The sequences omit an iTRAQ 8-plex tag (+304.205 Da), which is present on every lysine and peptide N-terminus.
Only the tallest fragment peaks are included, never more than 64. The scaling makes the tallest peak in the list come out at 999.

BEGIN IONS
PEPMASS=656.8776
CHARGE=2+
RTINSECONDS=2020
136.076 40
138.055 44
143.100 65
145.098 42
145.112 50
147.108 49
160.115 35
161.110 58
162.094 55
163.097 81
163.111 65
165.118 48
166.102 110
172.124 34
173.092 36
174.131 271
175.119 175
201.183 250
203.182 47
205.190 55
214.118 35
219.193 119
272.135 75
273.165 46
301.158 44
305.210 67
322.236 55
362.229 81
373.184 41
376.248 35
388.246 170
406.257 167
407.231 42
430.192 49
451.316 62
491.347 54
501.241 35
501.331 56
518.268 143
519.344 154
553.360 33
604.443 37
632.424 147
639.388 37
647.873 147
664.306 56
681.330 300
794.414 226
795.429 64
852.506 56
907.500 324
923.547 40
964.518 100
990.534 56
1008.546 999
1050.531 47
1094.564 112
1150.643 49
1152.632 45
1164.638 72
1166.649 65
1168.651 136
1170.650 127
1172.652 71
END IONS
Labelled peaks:
136.076: Y immonium
175.119: y1
272.135: y2-NH3
305.210: tag ion
373.184: y3-NH3
406.257: b1
491.347: a2
501.241: y5-NH3
501.331: b2-H2O
518.268: y5
519.344: b2
632.424: b3
647.873: p-H2O 2+
664.306: y6-NH3
681.330: y6
794.414: y7
852.506: b5
907.500: y8
923.547: b6
Peptide: TLIYGATNR (confidence 99%)
PTMs: only the fixed ones | Elemental formula: C51[13C]7H97N16[15N]O17 | Error: -3.6 ppm | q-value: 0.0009 | Organism: Bos taurus | Measured neutral mass: 1311.741 Da | Order not shown by the fragments: T7-N8

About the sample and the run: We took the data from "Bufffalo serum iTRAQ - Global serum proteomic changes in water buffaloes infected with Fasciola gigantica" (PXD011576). Taxon: Bos taurus. The sample: material: serum; extract: abundant protein depletion (ProteoMiner), tryptic peptides. Digested with trypsin. Which instrument and fragmentation? LTQ Orbitrap and HCD.